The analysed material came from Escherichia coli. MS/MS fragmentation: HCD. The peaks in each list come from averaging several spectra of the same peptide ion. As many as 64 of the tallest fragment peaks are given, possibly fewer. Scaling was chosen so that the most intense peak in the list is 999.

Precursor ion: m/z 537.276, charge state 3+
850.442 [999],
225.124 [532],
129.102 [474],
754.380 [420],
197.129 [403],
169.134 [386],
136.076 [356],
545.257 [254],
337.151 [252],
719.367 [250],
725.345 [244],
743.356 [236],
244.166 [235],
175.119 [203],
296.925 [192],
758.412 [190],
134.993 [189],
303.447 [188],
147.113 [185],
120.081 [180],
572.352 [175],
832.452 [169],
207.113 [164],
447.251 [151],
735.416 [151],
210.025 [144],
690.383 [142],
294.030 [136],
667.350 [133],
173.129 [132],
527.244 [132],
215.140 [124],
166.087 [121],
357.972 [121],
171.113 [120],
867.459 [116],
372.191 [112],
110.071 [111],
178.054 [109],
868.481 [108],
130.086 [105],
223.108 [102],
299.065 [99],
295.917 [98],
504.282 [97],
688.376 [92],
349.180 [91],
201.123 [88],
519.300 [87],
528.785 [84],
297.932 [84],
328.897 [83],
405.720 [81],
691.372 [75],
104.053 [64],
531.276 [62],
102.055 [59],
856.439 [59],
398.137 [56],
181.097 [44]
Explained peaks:
147.113 → y1 +K
244.166 → y2 +P
504.282 → y4 +M(ox)L
667.350 → y5 +Y
754.380 → y6 +S
867.459 → y7 +L
545.257 → b5
743.356 → b7 +PT
856.439 → b8 +L
129.102 → y1-H2O
130.086 → y1-NH3
690.383 → y6-CH4SO
850.442 → y7-NH3
527.244 → b5-H2O
725.345 → b7-H2O
531.276 → prec-H2O+++
398.137 → int SYM(ox)
102.055 → immonium E
104.053 → immonium M
136.076 → immonium Y
Best match: KGEETPTLSYM(ox)LPK
Est. probability: 99%
Other possibilities: none
Share of listed intensity explained: 42%; Cleavages seen: 7 of 13; Taxon: Escherichia coli; Order not fixed by the main ion series: K1-T5, P6-T7, M11-L12